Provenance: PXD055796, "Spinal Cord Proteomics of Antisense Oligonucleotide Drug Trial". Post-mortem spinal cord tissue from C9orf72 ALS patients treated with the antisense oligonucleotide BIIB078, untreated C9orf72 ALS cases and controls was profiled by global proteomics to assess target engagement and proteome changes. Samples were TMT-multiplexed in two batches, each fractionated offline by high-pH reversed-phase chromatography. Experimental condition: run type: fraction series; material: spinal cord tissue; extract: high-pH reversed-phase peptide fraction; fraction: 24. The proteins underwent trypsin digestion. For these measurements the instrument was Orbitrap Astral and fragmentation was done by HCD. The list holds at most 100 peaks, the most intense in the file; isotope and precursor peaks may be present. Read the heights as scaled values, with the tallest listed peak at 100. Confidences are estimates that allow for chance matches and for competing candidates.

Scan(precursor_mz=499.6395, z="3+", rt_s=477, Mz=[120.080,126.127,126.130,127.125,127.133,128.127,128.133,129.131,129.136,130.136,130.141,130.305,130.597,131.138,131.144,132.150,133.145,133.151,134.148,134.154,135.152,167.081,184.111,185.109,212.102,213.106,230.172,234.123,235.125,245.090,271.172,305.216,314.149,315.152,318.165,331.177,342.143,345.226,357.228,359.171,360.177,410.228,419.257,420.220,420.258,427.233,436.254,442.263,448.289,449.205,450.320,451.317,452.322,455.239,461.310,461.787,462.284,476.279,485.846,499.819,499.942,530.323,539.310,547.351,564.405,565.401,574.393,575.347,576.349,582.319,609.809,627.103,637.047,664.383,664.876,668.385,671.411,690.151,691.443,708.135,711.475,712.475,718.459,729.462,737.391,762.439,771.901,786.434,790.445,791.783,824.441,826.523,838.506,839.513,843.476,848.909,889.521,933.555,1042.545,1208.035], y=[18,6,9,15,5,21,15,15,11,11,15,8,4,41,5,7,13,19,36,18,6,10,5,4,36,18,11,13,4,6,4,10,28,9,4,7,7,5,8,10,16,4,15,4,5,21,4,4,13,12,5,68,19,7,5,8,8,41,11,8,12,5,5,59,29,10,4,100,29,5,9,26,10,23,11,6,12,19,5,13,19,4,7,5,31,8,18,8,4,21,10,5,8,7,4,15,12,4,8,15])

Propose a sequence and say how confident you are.
1. [TMTpro]-NGVPNFLK[TMTpro] (confidence 0.99)

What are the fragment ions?
b3 575.347
y1 451.317
a3 547.351
b2 476.279
reporter ion 131.138
reporter ion 134.148
b3 iso1 576.349
y2 564.405
reporter ion 128.127
reporter ion 133.151
y3 711.475
y1 iso1 452.322
imm. F 120.080
reporter ion 134.154
reporter ion 128.133
reporter ion 130.141
reporter ion 129.131
b1 419.257
reporter ion 127.125
reporter ion 133.145
a2 448.289
reporter ion 130.136
reporter ion 129.136
tag ion 305.216
int(PNF) 359.171
reporter ion 126.130
y5++ 461.787
b5 786.434
reporter ion 132.150
reporter ion 135.152
reporter ion 126.127
reporter ion 127.133
reporter ion 131.144
b1 iso1 420.258
y3 iso1 712.475

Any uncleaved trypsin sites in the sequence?
None present.

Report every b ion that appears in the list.
b1, b2, b3 and b5.